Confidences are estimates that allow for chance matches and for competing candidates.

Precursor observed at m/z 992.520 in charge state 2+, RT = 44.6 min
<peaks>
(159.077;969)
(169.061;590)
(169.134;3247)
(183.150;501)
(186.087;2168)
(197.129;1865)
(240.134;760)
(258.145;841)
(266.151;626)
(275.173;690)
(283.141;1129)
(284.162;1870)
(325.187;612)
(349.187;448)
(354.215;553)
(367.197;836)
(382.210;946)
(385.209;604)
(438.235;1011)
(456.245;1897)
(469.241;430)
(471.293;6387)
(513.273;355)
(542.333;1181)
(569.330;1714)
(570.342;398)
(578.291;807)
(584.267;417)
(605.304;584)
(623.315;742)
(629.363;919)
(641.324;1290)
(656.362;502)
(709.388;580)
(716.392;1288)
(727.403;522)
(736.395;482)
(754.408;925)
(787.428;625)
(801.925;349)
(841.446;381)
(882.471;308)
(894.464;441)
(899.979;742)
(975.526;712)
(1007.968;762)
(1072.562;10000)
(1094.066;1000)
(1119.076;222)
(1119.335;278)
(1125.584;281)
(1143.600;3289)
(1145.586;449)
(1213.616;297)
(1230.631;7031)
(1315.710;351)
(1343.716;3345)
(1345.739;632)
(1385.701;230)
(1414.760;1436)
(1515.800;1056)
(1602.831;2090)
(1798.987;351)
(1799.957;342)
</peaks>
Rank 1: GQPVSTAISAPSTASSAPVQK
Probability correct: 99%
Chemical formula: C84H142N24O31
Matched intensity: 83%
Bonds covered: 15 of 20
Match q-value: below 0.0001
From protein: Bromodomain PHD finger transcription factor (Bptf, A2A654)
Protein positions: 2226-2246
Protein's organism: Mus musculus
Stretches of unproven order: G1-Q2, P11-T13, P18-V19, Q20-K21
Ions assigned: 1072.56: y11+, 1230.63: y13+, 471.29: y4+, 1343.72: y14+, 1143.60: y12+, 169.13: internal-PV-CO, 186.09: b2+, 1602.83: y17+, 456.25: internal-PVSTA, 284.16: internal-PVS, 197.13: internal-PV, 569.33: internal-PVSTAI, 1414.76: y15+, 641.32: b7+, 716.39: y7+, 542.33: y5+, 283.14: b3+, 1515.80: y16+, 159.08: internal-SA, 382.21: b4+, 754.41: b8+, 629.36: y6+, 258.15: y2-NH3+, 899.98: y19++, 623.32: b7-H2O+, 275.17: y2+, 266.15: internal-PVS-H2O, 787.43: y8+, 325.19: internal-QPV, 385.21: internal-PVST, 169.06: b2-NH3+, 354.22: a4+, 736.40: b8-H2O+, 894.46: b10-H2O+, 469.24: b5+, 841.45: b9+, 801.93: y17++, 1213.62: y13-NH3+, 1125.58: y12-H2O+

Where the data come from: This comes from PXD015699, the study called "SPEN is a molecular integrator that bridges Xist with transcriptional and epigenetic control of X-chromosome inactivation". Sample source (organism): Mus musculus. The study asks how the Xist-binding protein SPEN mediates gene silencing during X-chromosome loss of activity in mouse embryos and embryonic stem cells. Proteomics after GFP-trap pull-down from nuclear extracts was used to identify protein partners of SPEN's SPOC domain. Sample conditions: material: nuclear extract; extract: GFP-trap immunoprecipitate. Digestion enzyme: trypsin. Which instrument and fragmentation? Q Exactive HF-X and HCD.